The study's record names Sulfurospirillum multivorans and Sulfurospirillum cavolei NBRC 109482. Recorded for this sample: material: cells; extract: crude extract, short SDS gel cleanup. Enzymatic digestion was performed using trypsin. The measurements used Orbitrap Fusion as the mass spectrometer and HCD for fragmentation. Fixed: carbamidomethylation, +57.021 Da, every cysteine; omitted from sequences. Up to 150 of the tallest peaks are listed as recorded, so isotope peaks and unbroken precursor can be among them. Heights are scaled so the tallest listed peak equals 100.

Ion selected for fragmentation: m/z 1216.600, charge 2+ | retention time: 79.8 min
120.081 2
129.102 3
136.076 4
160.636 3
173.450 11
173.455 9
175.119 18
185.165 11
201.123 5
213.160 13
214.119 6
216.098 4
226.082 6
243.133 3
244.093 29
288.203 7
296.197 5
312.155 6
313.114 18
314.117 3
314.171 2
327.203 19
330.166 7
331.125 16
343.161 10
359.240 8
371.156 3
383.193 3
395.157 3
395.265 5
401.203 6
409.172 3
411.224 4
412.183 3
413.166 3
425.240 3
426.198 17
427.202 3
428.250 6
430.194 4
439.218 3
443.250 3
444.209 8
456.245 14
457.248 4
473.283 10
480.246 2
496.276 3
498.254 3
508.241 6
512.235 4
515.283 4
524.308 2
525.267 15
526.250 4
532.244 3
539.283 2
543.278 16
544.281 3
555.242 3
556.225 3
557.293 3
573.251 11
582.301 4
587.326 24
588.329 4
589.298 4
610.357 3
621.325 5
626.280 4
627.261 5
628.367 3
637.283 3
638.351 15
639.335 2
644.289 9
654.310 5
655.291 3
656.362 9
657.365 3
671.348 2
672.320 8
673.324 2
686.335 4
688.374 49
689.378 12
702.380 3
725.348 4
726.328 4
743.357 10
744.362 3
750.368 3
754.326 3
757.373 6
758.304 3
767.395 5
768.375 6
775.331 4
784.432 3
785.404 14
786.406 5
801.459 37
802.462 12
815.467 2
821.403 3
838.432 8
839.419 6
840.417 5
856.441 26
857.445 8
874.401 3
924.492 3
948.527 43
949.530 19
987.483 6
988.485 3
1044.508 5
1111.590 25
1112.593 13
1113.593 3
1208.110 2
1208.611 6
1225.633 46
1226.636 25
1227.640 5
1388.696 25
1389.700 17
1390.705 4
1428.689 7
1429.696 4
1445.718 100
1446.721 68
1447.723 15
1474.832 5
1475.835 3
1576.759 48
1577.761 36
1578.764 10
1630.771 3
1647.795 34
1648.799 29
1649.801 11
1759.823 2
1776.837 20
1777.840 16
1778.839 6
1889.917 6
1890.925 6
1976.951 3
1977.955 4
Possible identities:
  IVNESLEAMGYNYFLTNNALR | 99%
Elemental formula: C108H166N28O34S | Monoisotopic mass: 2431.1842 Da | Cleavages seen: 19 of 20 | Measured neutral mass: 2431.185 Da
Labelled peaks: y12 1445.718, y12 isotope 1446.721, y6 688.374, y13 1576.759, y10 1225.633, y8 948.527, y7 801.459, y13 isotope 1577.761, y14 1647.795, internal NE 244.093, y14 isotope 1648.799, b8 856.441, y9 1111.590, y11 1388.696, y10 isotope 1226.636, y5 587.326, y15 1776.837, b3 327.203, y8 isotope 949.530, y1 175.119, internal NES-H2O 313.114, y11 isotope 1389.700, y15 isotope 1777.840, b5 543.278, internal NES 331.125, y12 2nd isotope 1447.723, b5-H2O 525.267, b6-H2O 638.351, b7 785.404, b4 456.245, b2 213.160, y9 isotope 1112.593, y6 isotope 689.378, y7 isotope 802.462, a2 185.165, y14 2nd isotope 1649.801, internal VNE 343.161, y13 2nd isotope 1578.764, y4 473.283, b6 656.362, b8 isotope 857.445, b8-H2O 838.432, internal NESL 444.209, y3 359.240, y2 288.203, y12-NH3 1428.689, internal ESL 330.166, b9 987.483, b8-NH3 839.419, internal NE-H2O 226.082, y16 isotope 1890.925, internal ESL-H2O 312.155, y15 2nd isotope 1778.839, y16 1889.917, a4 428.250, b7-NH3 768.375, internal SLEA 401.203, y10-NH3 1208.611, internal VN 214.119, y10 2nd isotope 1227.640, b7-H2O 767.395, internal SL 201.123, b10 1044.508, b8-NH3 isotope 840.417, b7 isotope 786.406, y11 2nd isotope 1390.705, y11-NH3++ 686.335, internal TN 216.098, a5 515.283, y17 isotope 1977.955, Imm-Y 136.076, internal VNES 430.194, y12-NH3 isotope 1429.696, y5 isotope 588.329, b5-NH3 526.250, b4 isotope 457.248, y17 1976.951, b4-NH3 439.218, b6 isotope 657.365, internal LE 243.133, b5 isotope 544.281, internal NES-H2O isotope 314.117, y14-NH3 1630.771, y7-NH3 784.432, y9 2nd isotope 1113.593, a6 628.367, b9 isotope 988.485, internal LEA 314.171, y15-NH3 1759.823, b6-NH3 639.335, Imm-F 120.081, y6-NH3 671.348